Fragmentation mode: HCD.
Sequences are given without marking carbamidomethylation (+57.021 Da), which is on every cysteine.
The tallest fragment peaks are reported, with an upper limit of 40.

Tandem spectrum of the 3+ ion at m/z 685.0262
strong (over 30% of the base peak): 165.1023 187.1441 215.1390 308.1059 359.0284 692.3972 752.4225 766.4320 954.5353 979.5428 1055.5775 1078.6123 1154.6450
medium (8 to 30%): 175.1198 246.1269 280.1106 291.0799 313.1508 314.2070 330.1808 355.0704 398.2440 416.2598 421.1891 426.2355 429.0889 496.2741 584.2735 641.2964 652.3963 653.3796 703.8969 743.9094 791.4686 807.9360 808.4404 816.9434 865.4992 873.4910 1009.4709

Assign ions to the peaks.
175.1198 is y1, 280.1106 is a2, 308.1059 is b2, 313.1508 is int. PTN, 416.2598 is y3, 421.1891 is b3, 426.2355 is int. PTNI, 703.8969 is y12^2+, 743.9094 is y13-NH3^2+, 752.4225 is y13^2+, 766.4320 is y6, 807.9360 is y14-H2O^2+, 808.4404 is y14-H2O^2+ isotope, 816.9434 is y14^2+, 865.4992 is y7, 873.4910 is y15^2+, 979.5428 is y8, 1078.6123 is y9

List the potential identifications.
FCIEPTNIVNVNHVIQR [near certain]

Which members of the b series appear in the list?
b2 and b3.

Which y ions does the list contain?
y1, y3, y6, y7, y8, y9, y12, y13, y14 and y15.

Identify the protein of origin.
Neutral amino acid transporter 9 (SLC38A9, Q8NBW4), residues 40 to 56.